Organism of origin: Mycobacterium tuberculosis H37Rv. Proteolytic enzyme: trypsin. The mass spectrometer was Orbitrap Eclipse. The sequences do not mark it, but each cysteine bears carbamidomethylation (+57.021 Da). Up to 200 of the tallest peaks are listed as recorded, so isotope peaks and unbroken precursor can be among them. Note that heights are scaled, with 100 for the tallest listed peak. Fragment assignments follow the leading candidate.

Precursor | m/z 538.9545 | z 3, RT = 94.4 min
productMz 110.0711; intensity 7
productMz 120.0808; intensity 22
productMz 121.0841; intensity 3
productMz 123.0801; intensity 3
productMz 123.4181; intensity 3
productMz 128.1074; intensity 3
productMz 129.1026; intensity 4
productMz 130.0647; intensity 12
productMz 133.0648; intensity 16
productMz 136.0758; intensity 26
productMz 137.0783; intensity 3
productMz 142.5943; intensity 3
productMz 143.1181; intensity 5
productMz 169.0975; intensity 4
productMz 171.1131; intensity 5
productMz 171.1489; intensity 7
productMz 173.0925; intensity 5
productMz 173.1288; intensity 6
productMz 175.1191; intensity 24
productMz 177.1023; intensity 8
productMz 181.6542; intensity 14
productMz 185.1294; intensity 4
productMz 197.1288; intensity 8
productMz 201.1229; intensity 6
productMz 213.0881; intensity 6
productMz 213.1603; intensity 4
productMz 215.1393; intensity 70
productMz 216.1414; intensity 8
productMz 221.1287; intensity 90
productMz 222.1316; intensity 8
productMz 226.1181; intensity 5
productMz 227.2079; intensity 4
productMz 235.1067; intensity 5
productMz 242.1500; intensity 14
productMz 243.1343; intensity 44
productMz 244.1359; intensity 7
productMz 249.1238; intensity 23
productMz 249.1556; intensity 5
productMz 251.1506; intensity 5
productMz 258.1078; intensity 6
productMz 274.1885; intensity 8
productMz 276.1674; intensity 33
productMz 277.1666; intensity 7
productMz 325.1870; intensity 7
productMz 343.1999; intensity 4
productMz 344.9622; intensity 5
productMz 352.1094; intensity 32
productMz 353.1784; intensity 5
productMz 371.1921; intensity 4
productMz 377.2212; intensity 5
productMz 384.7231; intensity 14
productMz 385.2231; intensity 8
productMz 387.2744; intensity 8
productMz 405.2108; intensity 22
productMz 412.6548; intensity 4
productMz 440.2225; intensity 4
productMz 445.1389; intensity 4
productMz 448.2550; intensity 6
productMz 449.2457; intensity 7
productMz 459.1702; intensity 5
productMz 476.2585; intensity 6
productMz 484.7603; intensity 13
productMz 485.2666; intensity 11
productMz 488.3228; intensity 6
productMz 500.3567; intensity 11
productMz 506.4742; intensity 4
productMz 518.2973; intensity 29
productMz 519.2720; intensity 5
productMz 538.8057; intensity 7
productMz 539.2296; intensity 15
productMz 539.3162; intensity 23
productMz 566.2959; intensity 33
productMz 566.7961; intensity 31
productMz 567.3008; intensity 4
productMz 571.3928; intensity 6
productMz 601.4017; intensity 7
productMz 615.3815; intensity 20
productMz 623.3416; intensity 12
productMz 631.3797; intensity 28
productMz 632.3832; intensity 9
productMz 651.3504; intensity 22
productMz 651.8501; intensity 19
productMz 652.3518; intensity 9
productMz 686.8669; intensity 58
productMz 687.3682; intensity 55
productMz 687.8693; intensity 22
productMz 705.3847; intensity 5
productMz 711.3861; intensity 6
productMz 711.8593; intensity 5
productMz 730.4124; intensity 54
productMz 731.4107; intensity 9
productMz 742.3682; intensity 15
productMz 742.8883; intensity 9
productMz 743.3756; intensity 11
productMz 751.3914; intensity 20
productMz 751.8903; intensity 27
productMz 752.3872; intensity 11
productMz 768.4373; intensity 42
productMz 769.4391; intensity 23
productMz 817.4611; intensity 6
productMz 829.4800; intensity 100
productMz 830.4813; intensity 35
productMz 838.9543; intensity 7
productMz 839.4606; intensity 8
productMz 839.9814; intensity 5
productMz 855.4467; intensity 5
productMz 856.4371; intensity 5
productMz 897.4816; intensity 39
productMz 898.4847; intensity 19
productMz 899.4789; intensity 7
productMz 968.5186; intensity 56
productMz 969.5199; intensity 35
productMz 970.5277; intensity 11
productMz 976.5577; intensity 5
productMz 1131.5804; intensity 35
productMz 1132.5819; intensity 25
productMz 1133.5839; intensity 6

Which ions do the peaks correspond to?
175.1191 = y1 +R, 276.1674 = y2 +T, 405.2108 = y3 +E, 518.2973 = y4 +L, 631.3797 = y5 +L, 768.4373 = y6 +H, 384.7231 = y6^2+, 897.4816 = y7 +E, 449.2457 = y7^2+, 968.5186 = y8 +A, 484.7603 = y8^2+, 1131.5804 = y9 +Y, 566.2959 = y9^2+, 651.3504 = y11^2+ +GL, 686.8669 = y12^2+ +A, 751.3914 = y13^2+ +E, 243.1343 = b2 +IE, 371.1921 = b4 +AG, 353.1784 = b4-H2O, 215.1393 = a2, 343.1999 = a4, 143.1181 = int(GL-CO), 171.1131 = int(GL), 235.1067 = int(YA), 242.1500 = int(AGL), 251.1506 = int(HL), 258.1078 = int(EAG), 110.0711 = imm. H, 136.0758 = imm. Y, 137.0783 = imm. Y M+1, 216.1414 = a2 M+1, 244.1359 = b2 M+1, 385.2231 = y6^2+ M+1, 485.2666 = y8^2+ M+1, 566.7961 = y9^2+ M+1, 567.3008 = y9^2+ M+2, 632.3832 = y5 M+1, 651.8501 = y11^2+ M+1, 652.3518 = y11^2+ M+2, 687.3682 = y12^2+ M+1, 687.8693 = y12^2+ M+2, 751.8903 = y13^2+ M+1, 752.3872 = y13^2+ M+2, 769.4391 = y6 M+1, 898.4847 = y7 M+1, 969.5199 = y8 M+1, 970.5277 = y8 M+2, 1132.5819 = y9 M+1, 1133.5839 = y9 M+2

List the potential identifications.
IEAGLYAEHLLETR (0.99)
Likely also present: TFVDDLLVR [z=2] - 249.1238 = b2, 274.1885 = y2, 387.2744 = y3, 500.3567 = y4, 615.3815 = y5, 730.4124 = y6, 829.4800 = y7